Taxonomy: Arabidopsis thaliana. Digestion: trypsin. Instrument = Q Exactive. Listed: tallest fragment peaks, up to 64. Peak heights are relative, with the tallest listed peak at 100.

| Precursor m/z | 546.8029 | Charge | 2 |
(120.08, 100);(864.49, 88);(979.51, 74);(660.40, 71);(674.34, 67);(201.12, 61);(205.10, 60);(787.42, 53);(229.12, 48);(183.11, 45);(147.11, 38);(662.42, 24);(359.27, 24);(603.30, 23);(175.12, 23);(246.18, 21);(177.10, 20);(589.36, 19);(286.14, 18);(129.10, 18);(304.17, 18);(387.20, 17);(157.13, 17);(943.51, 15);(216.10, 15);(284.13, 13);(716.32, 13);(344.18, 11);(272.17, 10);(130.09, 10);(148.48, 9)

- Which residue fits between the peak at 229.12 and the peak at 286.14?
  Peak-to-peak difference 57.02; matches glycine (G), residue mass 57.02.

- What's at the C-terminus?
  K, lysine.

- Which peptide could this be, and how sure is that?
  LDGFATELVK 99%

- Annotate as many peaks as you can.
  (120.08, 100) imm. F;(864.49, 88) y8;(979.51, 74) y9;(660.40, 71) y6;(674.34, 67) ?;(201.12, 61) a2;(205.10, 60) internal GF;(787.42, 53) ?;(229.12, 48) b2;(183.11, 45) ?;(147.11, 38) y1;(662.42, 24) ?;(359.27, 24) y3;(603.30, 23) ?;(175.12, 23) ?;(246.18, 21) y2;(177.10, 20) internal GF-CO;(589.36, 19) y5;(286.14, 18) b3;(129.10, 18) y1-H2O;(304.17, 18) ?;(387.20, 17) ?;(157.13, 17) ?;(943.51, 15) ?;(216.10, 15) ?;(284.13, 13) ?;(716.32, 13) b7-H2O;(344.18, 11) internal TEL;(272.17, 10) ?;(130.09, 10) y1-NH3;(148.48, 9) ?

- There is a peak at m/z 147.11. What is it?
  m/z 147.11, ion y1, the last residue (K), charge 1+.

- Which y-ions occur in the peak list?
  y1, y2, y3, y5, y6, y8 and y9.

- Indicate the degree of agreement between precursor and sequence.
  From the calculated m/z, 546.8004, an error of +4.5 ppm follows.